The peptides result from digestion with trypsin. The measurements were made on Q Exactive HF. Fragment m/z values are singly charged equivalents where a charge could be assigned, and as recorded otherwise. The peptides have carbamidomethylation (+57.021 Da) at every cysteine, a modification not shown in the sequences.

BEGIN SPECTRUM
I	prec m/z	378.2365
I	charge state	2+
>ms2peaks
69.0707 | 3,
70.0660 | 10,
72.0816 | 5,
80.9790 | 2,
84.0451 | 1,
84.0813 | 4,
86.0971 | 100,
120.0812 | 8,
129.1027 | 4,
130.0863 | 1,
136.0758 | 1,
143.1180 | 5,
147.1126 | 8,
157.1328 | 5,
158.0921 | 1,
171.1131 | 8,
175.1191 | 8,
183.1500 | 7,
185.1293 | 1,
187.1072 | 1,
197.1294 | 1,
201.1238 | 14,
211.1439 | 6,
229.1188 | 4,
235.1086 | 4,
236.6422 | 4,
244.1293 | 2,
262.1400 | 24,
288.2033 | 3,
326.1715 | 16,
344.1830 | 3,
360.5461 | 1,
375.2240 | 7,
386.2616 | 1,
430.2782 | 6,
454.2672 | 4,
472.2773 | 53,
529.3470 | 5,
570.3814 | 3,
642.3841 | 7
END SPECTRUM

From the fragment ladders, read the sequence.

The 2+ precursor ion, m/z 378.2365, has neutral mass 754.458 Da.

The y series is read from the C-terminus and starts from water plus a proton (19.018):
y1 147.1126: +128.0948 = K
y2 262.1400: +115.0274 = D
y3 375.2240: +113.0840 = L/I
y4 472.2773: +97.0533 = P
y6 642.3841: +170.1068 = perhaps A + V, or G + L/I (order unknown)
From the last y ion to the whole peptide (MH+): 113.08 = L/I

These steps get as far as L[170.1068]PLDK, leaving the gaps open. Each L may be isoleucine.

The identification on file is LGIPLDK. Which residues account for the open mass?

GI weighs 170.106, for the gap of 170.1068.
The whole peptide comes to 754.459 Da, against 754.458 measured.

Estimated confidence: 0.99
Ions assigned:
86.0971,imm L/I
472.2773,y4
262.1400,y2
326.1715,internal-PLD
201.1238,internal-LD-CO
70.0660,imm P
171.1131,b2
147.1126,y1
183.1500,internal-IP-CO
642.3841,y6
375.2240,y3
211.1439,internal-IP
143.1180,a2
84.0813,imm K-NH3
229.1188,internal-LD
129.1027,y1-H2O
454.2672,y4-H2O
236.6422,y4++
244.1293,y2-H2O
130.0863,y1-NH3